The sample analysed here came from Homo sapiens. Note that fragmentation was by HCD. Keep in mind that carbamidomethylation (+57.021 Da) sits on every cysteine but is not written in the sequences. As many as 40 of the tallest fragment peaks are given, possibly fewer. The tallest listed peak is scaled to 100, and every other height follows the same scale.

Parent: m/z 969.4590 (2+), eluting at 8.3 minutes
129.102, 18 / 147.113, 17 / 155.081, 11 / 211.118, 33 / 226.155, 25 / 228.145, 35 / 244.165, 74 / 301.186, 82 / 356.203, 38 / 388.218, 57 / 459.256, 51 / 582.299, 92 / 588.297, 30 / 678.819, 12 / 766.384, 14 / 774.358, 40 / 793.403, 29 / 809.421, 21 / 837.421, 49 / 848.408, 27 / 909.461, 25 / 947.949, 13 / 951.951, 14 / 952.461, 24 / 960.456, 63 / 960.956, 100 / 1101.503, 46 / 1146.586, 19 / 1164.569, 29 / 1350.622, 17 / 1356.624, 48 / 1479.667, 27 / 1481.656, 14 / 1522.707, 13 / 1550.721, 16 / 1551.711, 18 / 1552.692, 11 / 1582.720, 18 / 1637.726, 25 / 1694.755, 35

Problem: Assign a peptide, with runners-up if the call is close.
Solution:
1) ARQPEPSAPTEGEEASGPK (99%)

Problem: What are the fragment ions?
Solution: y1-H2O = 129.102; y1 = 147.113; GP internal = 155.081; b2-NH3 = 211.118; y2-H2O = 226.155; b2 = 228.145; y2 = 244.165; y3 = 301.186; b3 = 356.203; y4 = 388.218; y5 = 459.256; b5 = 582.299; y6 = 588.297; y14^2+ = 678.819; b7 = 766.384; y8 = 774.358; a8 = 809.421; b8 = 837.421; p-H2O^2+ = 960.456; p-NH3^2+ = 960.956; y11 = 1101.503; b11 = 1164.569; b13 = 1350.622; y14 = 1356.624; b14 = 1479.667; y16 = 1582.720; b16 = 1637.726; b17 = 1694.755